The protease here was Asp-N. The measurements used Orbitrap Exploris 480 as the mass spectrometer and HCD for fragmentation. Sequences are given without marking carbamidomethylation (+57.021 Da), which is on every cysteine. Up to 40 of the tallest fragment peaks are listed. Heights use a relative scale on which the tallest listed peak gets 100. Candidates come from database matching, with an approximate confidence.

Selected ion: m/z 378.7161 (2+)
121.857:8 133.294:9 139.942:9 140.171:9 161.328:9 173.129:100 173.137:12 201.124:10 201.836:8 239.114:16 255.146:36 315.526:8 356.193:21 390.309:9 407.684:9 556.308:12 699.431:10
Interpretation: SITVTHV (probable, 95%)
PTMs: none
Calculated mass: 755.4178 Da
Share of listed intensity explained: 66%
Order not shown by the fragments: S1-I2, T3-V4, H6-V7
Annotated peaks: 173.129 = a(2)+ | 255.146 = y(2)+ | 356.193 = y(3)+ | 239.114 = internal-TH | 556.308 = y(5)+ | 201.124 = b(2)+